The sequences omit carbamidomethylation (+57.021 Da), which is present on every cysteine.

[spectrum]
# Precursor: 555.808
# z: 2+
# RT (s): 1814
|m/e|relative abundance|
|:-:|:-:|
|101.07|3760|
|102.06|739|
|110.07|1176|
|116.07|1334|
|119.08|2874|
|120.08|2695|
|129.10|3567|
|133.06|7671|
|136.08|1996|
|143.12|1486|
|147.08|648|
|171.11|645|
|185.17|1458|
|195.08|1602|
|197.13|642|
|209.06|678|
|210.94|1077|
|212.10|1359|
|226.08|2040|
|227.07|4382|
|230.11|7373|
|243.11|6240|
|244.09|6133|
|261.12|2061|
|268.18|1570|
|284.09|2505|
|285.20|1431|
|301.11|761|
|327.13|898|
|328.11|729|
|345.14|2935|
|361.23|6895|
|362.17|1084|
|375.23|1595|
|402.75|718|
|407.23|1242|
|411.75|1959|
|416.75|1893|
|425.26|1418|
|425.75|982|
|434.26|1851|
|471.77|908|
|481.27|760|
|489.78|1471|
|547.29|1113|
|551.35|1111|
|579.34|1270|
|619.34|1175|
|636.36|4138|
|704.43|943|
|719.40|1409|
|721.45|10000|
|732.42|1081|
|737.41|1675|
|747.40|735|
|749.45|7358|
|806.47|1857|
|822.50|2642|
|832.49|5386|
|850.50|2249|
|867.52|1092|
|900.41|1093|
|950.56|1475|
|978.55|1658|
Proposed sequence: KRFFGITQN
How sure: 0.99
Elemental formula: C51H79N15O13
Bonds covered: 6 of 8
Taxon: Macrostomum lignano
Residues whose order the peaks leave open: K1-R2
Assigned peaks: 721.45 a6, 133.06 y1, 749.45 b6, 243.11 y2-H2O, 244.09 y2-NH3, 832.49 b7-H2O, 636.36 b5, 101.07 imm Q, 345.14 y3-NH3, 120.08 imm F, 822.50 a7, 850.50 b7, 261.12 y2, 416.75 b7-H2O++, 978.55 b8, 375.23 b6++, 268.18 b2-NH3, 950.56 a8, 489.78 b8++, 285.20 b2, 579.34 b4, 619.34 b5-NH3, 547.29 precursor-NH3++, 551.35 a4, 362.17 y3, 732.42 b6-NH3, 425.75 b7++, 481.27 b8-NH3++

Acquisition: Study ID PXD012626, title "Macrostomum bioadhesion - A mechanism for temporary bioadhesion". Organism: Macrostomum lignano. The sample: strain: DV1; material: tail tissue; extract: deglycosylated. The protein sample was treated with Lys-N for digestion. These are HCD spectra acquired on Q Exactive.